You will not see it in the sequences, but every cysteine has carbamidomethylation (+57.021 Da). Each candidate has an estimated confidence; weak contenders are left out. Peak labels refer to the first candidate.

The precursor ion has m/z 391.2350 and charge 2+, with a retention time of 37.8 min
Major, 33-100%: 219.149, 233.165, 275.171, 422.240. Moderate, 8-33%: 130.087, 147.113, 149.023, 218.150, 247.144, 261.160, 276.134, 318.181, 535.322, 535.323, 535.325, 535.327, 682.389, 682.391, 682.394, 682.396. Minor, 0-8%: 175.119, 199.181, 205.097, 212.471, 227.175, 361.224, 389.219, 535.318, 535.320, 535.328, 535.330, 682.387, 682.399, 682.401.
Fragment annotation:
147.11  y1 +K
218.15  y2 +A
275.17  y3 +G
422.24  y4 +F
535.32  y5 +I
682.39  y6 +F
247.14  b2 +VF
130.09  y1-NH3
219.15  a2
205.10  internal FG
233.17  internal FI-CO
261.16  internal FI
276.13  internal FGA
318.18  internal IFG
389.22  internal IFGA
First choice: VFIFGAK (99%)
Modifications: none
Precursor mass error: +2.6 ppm
Cleavages seen: 6 of 6
Measured neutral mass: 780.455 Da

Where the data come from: Proteins were cut into peptides with trypsin. Mass spectrometer used: Q Exactive HF.